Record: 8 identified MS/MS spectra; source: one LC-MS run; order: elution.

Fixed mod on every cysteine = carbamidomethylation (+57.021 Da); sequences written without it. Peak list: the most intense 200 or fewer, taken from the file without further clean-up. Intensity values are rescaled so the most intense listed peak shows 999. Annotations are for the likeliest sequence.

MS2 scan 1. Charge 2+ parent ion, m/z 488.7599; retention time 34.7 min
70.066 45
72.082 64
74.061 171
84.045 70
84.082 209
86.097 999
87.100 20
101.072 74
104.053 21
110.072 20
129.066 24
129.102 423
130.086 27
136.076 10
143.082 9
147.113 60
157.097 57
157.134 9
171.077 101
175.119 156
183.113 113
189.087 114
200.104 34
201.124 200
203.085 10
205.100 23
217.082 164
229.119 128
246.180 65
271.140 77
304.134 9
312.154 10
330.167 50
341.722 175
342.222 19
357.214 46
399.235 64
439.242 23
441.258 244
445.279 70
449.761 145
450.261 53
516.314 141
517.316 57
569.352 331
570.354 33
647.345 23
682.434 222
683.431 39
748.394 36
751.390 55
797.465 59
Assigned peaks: 147.113: y1 +K, 246.180: y2 +V, 445.279: y4 +AQ, 516.314: y5 +A, 647.345: y6 +M, 748.394: y7 +T, 229.119: b2 +LD, 330.167: b3 +T, 129.102: y1-H2O, 130.086: y1-NH3, 357.214: y3-NH3, 312.154: b3-H2O, 201.124: a2, 271.140: internal AAQ, 304.134: internal TMA, 72.082: V immonium, 74.061: T immonium, 84.045: Q-NH3 immonium, 84.082: K-NH3 immonium, 86.097: L/I immonium, 101.072: Q immonium, 104.053: M immonium, 87.100: L/I immonium 13C, 517.316: y5 13C
Proposed peptides: {"LDTMAAQVK": "secure, 99%"}

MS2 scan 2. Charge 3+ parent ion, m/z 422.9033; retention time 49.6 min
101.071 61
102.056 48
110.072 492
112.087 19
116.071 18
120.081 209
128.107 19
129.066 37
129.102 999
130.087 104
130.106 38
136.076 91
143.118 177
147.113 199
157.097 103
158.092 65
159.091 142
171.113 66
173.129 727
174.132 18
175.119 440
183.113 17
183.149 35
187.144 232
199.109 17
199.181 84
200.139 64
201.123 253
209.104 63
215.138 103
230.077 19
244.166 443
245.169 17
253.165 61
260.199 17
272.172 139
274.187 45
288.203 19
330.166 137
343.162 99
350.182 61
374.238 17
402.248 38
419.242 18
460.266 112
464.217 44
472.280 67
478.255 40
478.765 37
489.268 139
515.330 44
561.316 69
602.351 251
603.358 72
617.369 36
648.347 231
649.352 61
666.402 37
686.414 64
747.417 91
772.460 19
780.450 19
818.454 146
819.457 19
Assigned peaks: 175.119: y1 +R, 274.187: y2 +V, 460.266: y3 +W, 561.316: y4 +T, 648.347: y5 +S, 747.417: y6 +V, 818.454: y7 +A, 478.255: y8^2 +H, 199.109: b2 +TP, 158.092: y1-NH3, 171.113: a2, 419.242: internal PIHA, 110.072: H immonium, 112.087: R-NH3 immonium, 159.091: W immonium, 649.352: y5 13C, 819.457: y7 13C
Proposed peptides: {"TPIHAVSTWVR": "secure, 99%"}

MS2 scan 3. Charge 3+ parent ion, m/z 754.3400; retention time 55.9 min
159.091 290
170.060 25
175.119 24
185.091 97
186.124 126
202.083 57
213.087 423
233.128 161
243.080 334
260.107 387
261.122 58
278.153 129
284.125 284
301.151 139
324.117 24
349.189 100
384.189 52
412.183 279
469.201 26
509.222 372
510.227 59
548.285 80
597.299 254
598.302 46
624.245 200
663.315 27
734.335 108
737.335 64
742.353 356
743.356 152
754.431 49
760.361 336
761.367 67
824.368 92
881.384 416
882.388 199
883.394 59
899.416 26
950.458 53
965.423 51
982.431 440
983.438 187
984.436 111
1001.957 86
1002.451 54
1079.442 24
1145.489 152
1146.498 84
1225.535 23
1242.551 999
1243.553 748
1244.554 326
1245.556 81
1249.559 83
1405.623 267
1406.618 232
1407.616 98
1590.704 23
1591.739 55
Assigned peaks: 278.153: y2 +MK, 349.189: y3 +A, 509.222: y4 +C, 624.245: y5 +D, 737.335: y6 +L, 824.368: y7 +S, 881.384: y8 +G, 982.431: y9 +T, 1145.489: y10 +Y, 1242.551: y11 +P, 1405.623: y12 +Y, 1590.704: y14 +GK, 260.107: b2 +MQ, 261.122: y2-NH3, 965.423: y9-NH3, 1225.535: y11-NH3, 243.080: b2-NH3, 185.091: internal PD-CO, 186.124: internal GK, 213.087: internal PD, 284.125: internal PDA, 412.183: internal QPDA, 469.201: internal PDAQG, 597.299: internal PDAQGK, 510.227: y4 13C, 598.302: internal PDAQGK 13C, 882.388: y8 13C, 883.394: y8 13C2, 983.438: y9 13C, 984.436: y9 13C2, 1146.498: y10 13C, 1243.553: y11 13C, 1244.554: y11 13C2, 1245.556: y11 13C3, 1406.618: y12 13C, 1407.616: y12 13C2
Proposed peptides: {"MQPDAQGKYPYTGSLDCAMK": "secure, 99%"}

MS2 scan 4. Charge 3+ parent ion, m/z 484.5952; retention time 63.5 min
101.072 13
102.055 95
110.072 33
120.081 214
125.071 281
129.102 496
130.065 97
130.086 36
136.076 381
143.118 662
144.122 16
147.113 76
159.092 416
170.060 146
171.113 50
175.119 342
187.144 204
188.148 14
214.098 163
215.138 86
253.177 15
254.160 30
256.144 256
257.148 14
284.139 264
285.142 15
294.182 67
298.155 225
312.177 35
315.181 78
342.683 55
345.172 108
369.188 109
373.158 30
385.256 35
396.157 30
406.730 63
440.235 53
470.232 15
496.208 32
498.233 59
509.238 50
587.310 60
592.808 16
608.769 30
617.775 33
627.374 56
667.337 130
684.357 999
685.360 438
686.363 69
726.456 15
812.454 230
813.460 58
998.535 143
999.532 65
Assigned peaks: 175.119: y1 +R, 312.177: y2 +H, 440.235: y3 +Q, 587.310: y4 +F, 684.357: y5 +P, 342.683: y5^2, 812.454: y6 +K, 406.730: y6^2, 998.535: y7 +W, 592.808: y8^2 +W, 171.113: b2 +GI, 667.337: y5-NH3, 143.118: a2, 256.144: internal PW-CO, 284.139: internal PW, 315.181: internal WK, 101.072: Q immonium, 110.072: H immonium, 120.081: F immonium, 159.092: W immonium, 144.122: a2 13C, 257.148: internal PW-CO 13C, 285.142: internal PW 13C, 685.360: y5 13C, 686.363: y5 13C2, 813.460: y6 13C, 999.532: y7 13C
Proposed peptides: {"GIPWWKPFQHR": "secure, 99%"}

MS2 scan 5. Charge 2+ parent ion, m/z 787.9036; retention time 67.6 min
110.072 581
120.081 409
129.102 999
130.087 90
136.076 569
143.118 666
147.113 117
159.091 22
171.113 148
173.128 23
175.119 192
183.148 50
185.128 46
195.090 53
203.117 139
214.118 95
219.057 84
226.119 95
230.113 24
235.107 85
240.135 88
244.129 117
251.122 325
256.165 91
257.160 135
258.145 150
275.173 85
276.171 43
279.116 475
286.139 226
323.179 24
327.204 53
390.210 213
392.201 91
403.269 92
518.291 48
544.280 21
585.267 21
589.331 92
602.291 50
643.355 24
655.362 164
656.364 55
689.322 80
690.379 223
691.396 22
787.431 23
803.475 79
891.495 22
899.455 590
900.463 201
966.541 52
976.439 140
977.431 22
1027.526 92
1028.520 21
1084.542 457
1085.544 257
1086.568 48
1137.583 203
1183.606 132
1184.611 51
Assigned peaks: 175.119: y1 +R, 390.210: y3 +SQ, 602.291: y5 +PD, 689.322: y6 +S, 899.455: y8 +PL, 1027.526: y10 +GA, 1084.542: y11 +G, 1183.606: y12 +V, 279.116: b2 +FM, 392.201: b3 +L, 585.267: y5-NH3, 251.122: a2, 214.118: internal VGG, 226.119: internal GAP, 327.204: internal LVGG, 120.081: F immonium, 900.463: y8 13C, 1085.544: y11 13C, 1184.611: y12 13C
Proposed peptides: {"FMLVGGAPLSPDSQR": "secure, 99%"}

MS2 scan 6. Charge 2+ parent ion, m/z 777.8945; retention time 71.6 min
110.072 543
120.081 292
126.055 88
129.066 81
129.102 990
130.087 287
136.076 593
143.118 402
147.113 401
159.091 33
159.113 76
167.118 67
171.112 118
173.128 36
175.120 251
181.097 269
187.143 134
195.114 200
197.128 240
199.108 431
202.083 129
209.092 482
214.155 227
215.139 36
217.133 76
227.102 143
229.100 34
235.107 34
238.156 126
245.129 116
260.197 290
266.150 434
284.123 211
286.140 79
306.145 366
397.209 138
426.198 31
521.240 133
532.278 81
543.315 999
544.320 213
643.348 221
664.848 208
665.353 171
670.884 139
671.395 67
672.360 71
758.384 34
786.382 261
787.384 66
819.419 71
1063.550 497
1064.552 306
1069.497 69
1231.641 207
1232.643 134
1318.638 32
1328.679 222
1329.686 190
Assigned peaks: 147.113: y1 +K, 260.197: y2 +L, 543.315: y5 +PGE, 672.360: y6 +E, 819.419: y7 +F, 1063.550: y9 +PF, 532.278: y9^2, 1231.641: y11 +PA, 1328.679: y12 +P, 664.848: y12^2, 227.102: b2 +EP, 129.102: y1-H2O, 130.087: y1-NH3, 209.092: b2-H2O, 306.145: b3-H2O, 199.108: a2, 167.118: internal PP-CO, 195.114: internal PP, 217.133: internal PF-CO, 245.129: internal PF, 266.150: internal PPA, 284.123: internal EPG, 397.209: internal PGEL, 521.240: internal PFFE, 120.081: F immonium, 544.320: y5 13C, 665.353: y12^2 13C, 1064.552: y9 13C, 1232.643: y11 13C, 1329.686: y12 13C
Proposed peptides: {"EPPPAPFFEPGELK": "secure, 99%"}

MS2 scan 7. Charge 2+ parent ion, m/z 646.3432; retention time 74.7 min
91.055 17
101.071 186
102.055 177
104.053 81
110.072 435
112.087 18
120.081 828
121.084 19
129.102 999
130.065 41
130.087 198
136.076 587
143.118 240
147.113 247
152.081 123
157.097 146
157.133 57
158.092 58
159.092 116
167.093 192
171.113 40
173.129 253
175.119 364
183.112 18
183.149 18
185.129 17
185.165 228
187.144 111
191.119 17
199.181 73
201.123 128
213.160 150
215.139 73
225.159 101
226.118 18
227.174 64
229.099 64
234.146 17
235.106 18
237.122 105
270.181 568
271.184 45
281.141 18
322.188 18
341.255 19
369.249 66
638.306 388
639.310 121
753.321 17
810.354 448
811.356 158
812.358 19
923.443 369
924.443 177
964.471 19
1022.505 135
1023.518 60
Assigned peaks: 175.119: y1 +R, 638.306: y5, 810.354: y7 +GD, 923.443: y8 +L, 1022.505: y9 +V, 157.097: b2 +GV, 270.181: b3 +I, 369.249: b4 +V, 158.092: y1-NH3, 129.102: a2, 341.255: a4, 143.118: internal LG-CO, 171.113: internal LG, 185.165: internal VI-CO, 213.160: internal VI, 104.053: M immonium, 112.087: R-NH3 immonium, 120.081: F immonium, 121.084: F immonium 13C, 271.184: b3 13C, 639.310: y5 13C, 811.356: y7 13C, 812.358: y7 13C2, 924.443: y8 13C
Proposed peptides: {"GVIVLGDAFNMR": "secure, 99%"}

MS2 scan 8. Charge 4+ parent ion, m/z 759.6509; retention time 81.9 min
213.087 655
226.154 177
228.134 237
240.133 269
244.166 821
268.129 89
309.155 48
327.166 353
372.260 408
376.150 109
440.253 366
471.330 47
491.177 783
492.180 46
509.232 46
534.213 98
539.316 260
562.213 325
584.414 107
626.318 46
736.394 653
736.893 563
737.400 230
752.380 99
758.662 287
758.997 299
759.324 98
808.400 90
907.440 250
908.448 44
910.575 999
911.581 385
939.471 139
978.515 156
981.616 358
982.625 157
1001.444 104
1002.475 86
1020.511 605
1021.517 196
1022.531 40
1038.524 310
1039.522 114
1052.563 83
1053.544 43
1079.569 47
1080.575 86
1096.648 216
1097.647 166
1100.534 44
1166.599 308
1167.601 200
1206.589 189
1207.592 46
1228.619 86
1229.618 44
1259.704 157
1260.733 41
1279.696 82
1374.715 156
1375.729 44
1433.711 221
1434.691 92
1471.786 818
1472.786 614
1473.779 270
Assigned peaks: 244.166: y2 +PK, 372.260: y3 +K, 471.330: y4 +V, 584.414: y5 +L, 910.575: y8 +PTQ, 981.616: y9 +A, 1096.648: y10 +D, 1259.704: y11 +Y, 1374.715: y12 +D, 1471.786: y13 +P, 736.394: y13^2, 1038.524: b11, 226.154: y2-H2O, 268.129: b3-H2O, 626.318: b7-H2O, 907.440: b10-H2O, 1020.511: b11-H2O, 1206.589: b12-H2O, 1433.711: b14-H2O, 1434.691: b14-NH3, 213.087: internal PD, 228.134: internal LN, 309.155: internal PTQ-H2O, 327.166: internal PTQ, 376.150: internal PDY, 440.253: internal PTQL, 491.177: internal PDYD, 562.213: internal PDYDA, 492.180: internal PDYD 13C, 736.893: y13^2 13C, 737.400: y13^2 13C2, 908.448: b10-H2O 13C, 911.581: y8 13C, 982.625: y9 13C, 1021.517: b11-H2O 13C, 1039.522: b11 13C, 1097.647: y10 13C, 1207.592: b12-H2O 13C, 1375.729: y12 13C, 1472.786: y13 13C, 1473.779: y13 13C2
Proposed peptides: {"EGVSTAVSHGLWLNIPDYDAPTQLVKPK": "probable, 90%"}

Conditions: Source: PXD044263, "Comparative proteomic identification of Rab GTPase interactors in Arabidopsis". Material from Arabidopsis thaliana was analysed. Conditions of this sample: strain: Col-0; material: roots; treatment: naphthyl acetic acid; dose: 5 µM; time: 3 days after treatment (17 days growth); medium: 0.3x Murashige and Skoog, 1% sucrose, liquid; extract: anti-GFP co-immunoprecipitation of crosslinked microsomes. Enzyme: trypsin. Note that the instrument was Q Exactive.